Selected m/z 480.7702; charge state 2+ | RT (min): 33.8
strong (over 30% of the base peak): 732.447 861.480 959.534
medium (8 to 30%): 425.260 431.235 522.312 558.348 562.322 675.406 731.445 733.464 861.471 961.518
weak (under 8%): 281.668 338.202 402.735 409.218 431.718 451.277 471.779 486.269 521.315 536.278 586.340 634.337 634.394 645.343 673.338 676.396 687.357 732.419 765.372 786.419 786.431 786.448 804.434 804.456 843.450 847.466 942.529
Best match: VGEIHHIR (almost certain)
Calculated monoisotopic mass: 959.5301 Da; Precursor error: -4.4 ppm; Backbone bonds with an ion: 7 of 7; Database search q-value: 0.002; Source protein: Transcription termination/antitermination protein NusA (nusA, A0A3M7LHM1); Organism: Chryseobacterium nematophagum; Peptide ends: one end was not made by the enzyme
Peak assignments: y4++ at 281.668, y5++ at 338.202, y6++ at 402.735, y3 at 425.260, y7++ at 431.235, b5 at 536.278, y4 at 562.322, b6 at 673.338, y5 at 675.406, b7 at 786.431, y6 at 804.456, y7-H2O at 843.450, y7 at 861.471

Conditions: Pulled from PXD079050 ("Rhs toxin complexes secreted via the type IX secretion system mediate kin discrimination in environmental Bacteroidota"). Species of origin: Chryseobacterium nematophagum. Recorded for this sample: material: culture supernatant (secreted proteins); time: overnight culture; extract: TCA precipitation. Digestion: trypsin. What were the spectra measured on? timsTOF HT.